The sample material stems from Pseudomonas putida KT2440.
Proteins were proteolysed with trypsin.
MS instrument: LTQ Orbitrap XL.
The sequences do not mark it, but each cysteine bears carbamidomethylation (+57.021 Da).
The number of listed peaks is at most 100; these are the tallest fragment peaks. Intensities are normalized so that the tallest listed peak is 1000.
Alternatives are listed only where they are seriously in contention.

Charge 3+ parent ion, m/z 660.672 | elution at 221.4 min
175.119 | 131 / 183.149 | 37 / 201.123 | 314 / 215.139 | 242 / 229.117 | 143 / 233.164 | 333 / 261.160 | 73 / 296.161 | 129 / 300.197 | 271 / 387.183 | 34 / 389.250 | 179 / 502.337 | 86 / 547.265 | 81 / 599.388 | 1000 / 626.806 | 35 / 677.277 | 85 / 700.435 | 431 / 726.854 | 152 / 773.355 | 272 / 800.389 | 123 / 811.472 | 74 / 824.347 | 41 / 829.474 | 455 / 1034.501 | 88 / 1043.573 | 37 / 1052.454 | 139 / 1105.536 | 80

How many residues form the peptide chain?
Number of residues: 17.

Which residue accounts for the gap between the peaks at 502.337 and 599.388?
The peaks are 97.051 apart, matching proline (P) with residue mass 97.053.

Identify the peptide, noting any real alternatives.
  FLDEN[Deamidated]GFLDVETPILTR: fairly confident

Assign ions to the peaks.
y1 = 175.119 | int LD-CO = 201.123 | int LT = 215.139 | int LD = 229.117 | a2 = 233.164 | b2 = 261.160 | y5 2+ = 300.197 | y3 = 389.250 | y4 = 502.337 | y5 = 599.388 | b6 = 677.277 | y6 = 700.435 | y7-H2O = 811.472 | b7 = 824.347 | y7 = 829.474 | y9 = 1043.573 | b9 = 1052.454

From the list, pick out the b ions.
b2, b6, b7 and b9.

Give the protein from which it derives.
Aspartate--tRNA(Asp/Asn) ligase (aspS, Q88NJ4), residues 154 to 170.

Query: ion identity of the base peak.
Ion: y5. m/z: 599.388. Corresponds to the last 5 residues (PILTR), charge 1+.